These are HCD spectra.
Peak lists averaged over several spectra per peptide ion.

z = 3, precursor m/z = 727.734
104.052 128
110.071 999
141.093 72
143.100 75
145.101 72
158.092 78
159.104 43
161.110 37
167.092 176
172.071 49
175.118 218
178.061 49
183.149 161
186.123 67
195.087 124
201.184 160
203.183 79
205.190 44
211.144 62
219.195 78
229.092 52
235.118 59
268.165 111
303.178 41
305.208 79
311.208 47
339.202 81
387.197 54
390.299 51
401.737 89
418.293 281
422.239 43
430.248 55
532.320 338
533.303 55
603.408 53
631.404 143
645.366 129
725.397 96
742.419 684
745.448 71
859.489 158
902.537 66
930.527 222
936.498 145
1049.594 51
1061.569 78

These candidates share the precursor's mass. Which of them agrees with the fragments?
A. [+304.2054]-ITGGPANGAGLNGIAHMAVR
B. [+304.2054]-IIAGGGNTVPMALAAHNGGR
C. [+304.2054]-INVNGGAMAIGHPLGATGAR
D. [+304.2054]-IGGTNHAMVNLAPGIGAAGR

(C)
In terms of matched b and y ions, the counts are 2 for A, 2 for B, 11 for C and 5 for D.

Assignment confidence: 0.99
Ion assignments:
ion	m/z
imm. M	104.052
imm. H	110.071
y(1)-NH3+	158.092
internal-GH-CO	167.092
internal-NG	172.071
y(1)+	175.118
internal-PL-CO	183.149
internal-GH	195.087
internal-PL	211.144
internal-NGG	229.092
internal-HP	235.118
internal-PLG	268.165
y(3)+	303.178
cleaved tag	305.208
internal-PLGA	339.202
y(4)-NH3+	387.197
a(1)+	390.299
b(1)+	418.293
a(3)+	603.408
b(3)+	631.404
y(7)+	645.366
y(8)-NH3+	725.397
y(8)+	742.419
b(4)+	745.448
b(6)+	859.489
a(7)+	902.537
b(7)+	930.527
y(10)+	936.498
b(8)+	1061.569